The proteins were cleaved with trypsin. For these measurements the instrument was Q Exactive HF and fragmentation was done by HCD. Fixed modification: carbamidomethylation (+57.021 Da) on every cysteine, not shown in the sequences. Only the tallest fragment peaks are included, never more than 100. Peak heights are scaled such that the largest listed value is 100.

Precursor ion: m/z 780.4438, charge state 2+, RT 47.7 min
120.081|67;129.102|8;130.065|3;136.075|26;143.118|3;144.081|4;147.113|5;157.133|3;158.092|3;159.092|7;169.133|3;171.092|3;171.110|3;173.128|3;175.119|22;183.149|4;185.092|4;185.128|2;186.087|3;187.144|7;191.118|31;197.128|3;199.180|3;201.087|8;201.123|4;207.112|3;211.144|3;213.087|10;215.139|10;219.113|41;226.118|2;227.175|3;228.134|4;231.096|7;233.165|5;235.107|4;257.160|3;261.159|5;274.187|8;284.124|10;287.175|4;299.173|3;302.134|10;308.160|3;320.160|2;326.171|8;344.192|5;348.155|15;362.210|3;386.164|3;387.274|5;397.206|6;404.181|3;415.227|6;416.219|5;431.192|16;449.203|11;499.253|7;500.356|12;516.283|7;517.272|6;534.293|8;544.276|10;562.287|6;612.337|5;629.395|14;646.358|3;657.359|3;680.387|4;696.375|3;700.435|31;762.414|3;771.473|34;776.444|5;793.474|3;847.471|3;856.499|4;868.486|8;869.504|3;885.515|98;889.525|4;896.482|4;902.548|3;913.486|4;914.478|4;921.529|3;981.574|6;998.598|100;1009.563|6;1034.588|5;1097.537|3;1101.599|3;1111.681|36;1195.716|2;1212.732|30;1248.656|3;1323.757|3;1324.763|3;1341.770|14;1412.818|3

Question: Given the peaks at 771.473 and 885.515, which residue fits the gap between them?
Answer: gap=114.042; residue=asparagine (N); residue mass=114.043

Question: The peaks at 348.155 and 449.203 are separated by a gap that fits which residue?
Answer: The match is threonine (T): gap 101.048, residue mass 101.048.

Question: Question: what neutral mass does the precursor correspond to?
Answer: 1558.873 Da, where the mass equals 2 times (m/z − 1.00728).

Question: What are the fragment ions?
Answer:
120.081 imm F
158.092 y1-NH3
175.119 y1
186.087 int. NA
187.144 int. TL-CO
191.118 a2
197.128 int. TL-H2O
199.180 int. LL-CO
201.087 int. AE
213.087 int. ET-H2O
215.139 int. TL
219.113 b2
227.175 int. LL
228.134 int. LN
231.096 int. ET
257.160 y2-NH3
274.187 y2
284.124 int. AET-H2O
299.173 int. LNA
302.134 int. AET
320.160 a3
348.155 b3
386.164 int. NAAE
387.274 y3
431.192 b4-H2O
449.203 b4
500.356 y4
534.293 a5
544.276 b5-H2O
562.287 b5
629.395 y5
657.359 b6-H2O
700.435 y6
771.473 y7
868.486 y8-NH3
885.515 y8
913.486 b9-H2O
981.574 y9-NH3
998.598 y9
1111.681 y10
1212.732 y11
1323.757 y12-H2O
1324.763 y12-H2O+i
1341.770 y12
1412.818 y13

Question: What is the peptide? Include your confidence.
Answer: FAETLLNAAELIVR (0.99)

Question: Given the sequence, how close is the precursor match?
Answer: The expected m/z is 780.4432, making the error +0.7 ppm.

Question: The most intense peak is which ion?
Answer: The signal at m/z 998.598 corresponds to y9, namely the last 9 residues (LNAAELIVR), charge 1+.